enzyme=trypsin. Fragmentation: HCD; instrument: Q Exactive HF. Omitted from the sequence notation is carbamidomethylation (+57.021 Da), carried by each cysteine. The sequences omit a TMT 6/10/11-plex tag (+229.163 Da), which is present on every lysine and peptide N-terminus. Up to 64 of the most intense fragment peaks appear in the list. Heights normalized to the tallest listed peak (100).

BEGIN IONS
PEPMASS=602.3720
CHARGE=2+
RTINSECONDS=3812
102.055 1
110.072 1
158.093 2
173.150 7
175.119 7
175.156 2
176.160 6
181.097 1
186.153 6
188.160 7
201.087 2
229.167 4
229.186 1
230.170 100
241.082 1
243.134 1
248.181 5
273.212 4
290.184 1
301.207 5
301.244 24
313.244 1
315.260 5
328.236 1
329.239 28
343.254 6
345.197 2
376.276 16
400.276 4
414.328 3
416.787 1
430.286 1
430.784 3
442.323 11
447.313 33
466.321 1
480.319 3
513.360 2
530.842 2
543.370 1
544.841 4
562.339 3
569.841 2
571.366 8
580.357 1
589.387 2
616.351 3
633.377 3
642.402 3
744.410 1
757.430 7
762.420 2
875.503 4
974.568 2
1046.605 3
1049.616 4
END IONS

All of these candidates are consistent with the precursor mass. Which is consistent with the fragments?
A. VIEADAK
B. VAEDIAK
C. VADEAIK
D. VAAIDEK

It's A: VIEADAK. Matched ions (b and y): 11 for A, 6 for B, 4 for C and 4 for D.

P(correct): 99%
Fragment annotation: y1 at 376.28 | y2 at 447.31 | y3 at 562.34 | y4 at 633.38 | y5 at 762.42 | y6 at 875.50 | b1 at 329.24 | b2 at 442.32 | b3 at 571.37 | b4 at 642.40 | b5 at 757.43 | y2-NH3 at 430.29 | y4-NH3 at 616.35 | y5-H2O at 744.41 | a1 at 301.24 | a2 at 414.33 | a3 at 543.37 | internal-EA at 201.09 | internal-IE at 243.13 | imm(E) at 102.06 | intact tag at 230.17